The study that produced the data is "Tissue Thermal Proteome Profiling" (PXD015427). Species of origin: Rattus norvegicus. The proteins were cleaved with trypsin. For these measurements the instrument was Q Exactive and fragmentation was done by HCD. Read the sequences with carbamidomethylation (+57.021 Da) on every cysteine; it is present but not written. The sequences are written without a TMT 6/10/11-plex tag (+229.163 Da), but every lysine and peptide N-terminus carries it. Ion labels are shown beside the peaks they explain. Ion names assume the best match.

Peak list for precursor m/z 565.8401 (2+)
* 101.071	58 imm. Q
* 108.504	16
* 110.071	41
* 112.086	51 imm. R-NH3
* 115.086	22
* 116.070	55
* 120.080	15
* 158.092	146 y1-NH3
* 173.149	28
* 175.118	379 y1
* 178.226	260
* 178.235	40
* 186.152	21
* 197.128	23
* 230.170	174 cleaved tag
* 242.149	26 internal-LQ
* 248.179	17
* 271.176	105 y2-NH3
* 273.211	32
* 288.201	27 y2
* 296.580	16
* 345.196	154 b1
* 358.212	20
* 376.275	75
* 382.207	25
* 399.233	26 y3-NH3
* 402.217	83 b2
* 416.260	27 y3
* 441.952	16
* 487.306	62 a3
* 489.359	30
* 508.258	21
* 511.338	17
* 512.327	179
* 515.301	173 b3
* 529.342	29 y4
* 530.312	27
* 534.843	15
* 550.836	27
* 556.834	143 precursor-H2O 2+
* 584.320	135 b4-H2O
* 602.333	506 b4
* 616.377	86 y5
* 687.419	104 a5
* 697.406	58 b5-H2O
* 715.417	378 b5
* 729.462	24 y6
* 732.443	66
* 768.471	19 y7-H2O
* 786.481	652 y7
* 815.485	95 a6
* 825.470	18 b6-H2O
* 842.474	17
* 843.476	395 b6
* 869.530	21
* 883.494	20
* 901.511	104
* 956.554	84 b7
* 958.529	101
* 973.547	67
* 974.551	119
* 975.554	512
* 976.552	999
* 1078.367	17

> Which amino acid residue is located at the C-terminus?
It is arginine (R).

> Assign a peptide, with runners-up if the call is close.
DGLSLQLR
Conf.: 0.99